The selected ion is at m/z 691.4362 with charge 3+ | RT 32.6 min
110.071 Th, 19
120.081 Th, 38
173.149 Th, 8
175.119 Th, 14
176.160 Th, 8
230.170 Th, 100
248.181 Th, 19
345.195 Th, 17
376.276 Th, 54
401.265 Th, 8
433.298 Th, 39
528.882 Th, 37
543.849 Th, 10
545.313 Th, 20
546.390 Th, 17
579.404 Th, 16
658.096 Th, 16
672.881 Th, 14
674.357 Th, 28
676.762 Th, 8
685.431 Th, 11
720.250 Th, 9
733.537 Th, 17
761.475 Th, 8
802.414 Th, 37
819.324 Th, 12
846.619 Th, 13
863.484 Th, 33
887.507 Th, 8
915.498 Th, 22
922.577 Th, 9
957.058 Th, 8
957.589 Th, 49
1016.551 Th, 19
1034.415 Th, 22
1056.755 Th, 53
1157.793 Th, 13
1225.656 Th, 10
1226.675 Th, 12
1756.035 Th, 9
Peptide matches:
1. [TMT6plex]-SK[Succinyl]EQLTPLIK[TMT6plex]K[TMT6plex] - 0.90
Modified residues: a TMT 6/10/11-plex tag on the N-terminus, succinylation on K2, a TMT 6/10/11-plex tag on K10 and a TMT 6/10/11-plex tag on K11; Precursor mass error: +0.3 ppm; Intensity explained: 53%; Bonds covered: 8 of 10; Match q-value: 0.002; Neutral mass: 2071.287 Da; Order taken from the database: S1-K2, P7-L8
Fragment assignments: y1 = 376.276, y2 = 733.537, y3 = 846.619, y5 = 1056.755, y5(2+) = 528.882, y6 = 1157.793, y6(2+) = 579.404, b2 = 545.313, b3 = 674.357, b4 = 802.414, b5 = 915.498, b6 = 1016.551, b8 = 1226.675, a5 = 887.507, p-H2O(3+) = 685.431, tag ion = 230.170

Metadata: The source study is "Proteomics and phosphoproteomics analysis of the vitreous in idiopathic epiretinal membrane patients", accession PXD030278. The sample material stems from Homo sapiens. The peptides come from proteins digested with trypsin. Recorded with HCD fragmentation (instrument: Orbitrap Exploris 480).